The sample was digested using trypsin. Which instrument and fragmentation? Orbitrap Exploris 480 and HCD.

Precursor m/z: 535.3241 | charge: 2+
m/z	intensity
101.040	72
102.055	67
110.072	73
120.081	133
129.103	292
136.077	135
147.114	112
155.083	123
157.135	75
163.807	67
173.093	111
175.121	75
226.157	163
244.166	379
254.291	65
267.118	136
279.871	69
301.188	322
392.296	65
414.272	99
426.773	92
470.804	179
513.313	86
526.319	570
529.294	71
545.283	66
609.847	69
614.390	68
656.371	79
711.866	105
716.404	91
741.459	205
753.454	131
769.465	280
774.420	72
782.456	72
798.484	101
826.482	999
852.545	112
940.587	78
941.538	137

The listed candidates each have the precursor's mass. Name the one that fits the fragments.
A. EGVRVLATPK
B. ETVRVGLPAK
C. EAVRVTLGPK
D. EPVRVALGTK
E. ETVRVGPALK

Select C (EAVRVTLGPK). Count of matched b and y ions: 5 for A, 3 for B, 10 for C, 3 for D and 3 for E.

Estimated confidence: near certain
Fragment annotation: {"y1": 147.114, "y2": 244.166, "y3": 301.188, "y4": 414.272, "y6": 614.390, "y9": 940.587, "y9^2": 470.804, "b6": 656.371, "b7": 769.465, "b8": 826.482, "y1-H2O": 129.103, "y2-H2O": 226.157, "y7-NH3": 753.454, "y8-NH3": 852.545, "y8-NH3^2": 426.773, "a1": 102.055, "a2": 173.093, "a7": 741.459, "a8": 798.484, "prec-H2O^2": 526.319, "internal-GP": 155.083}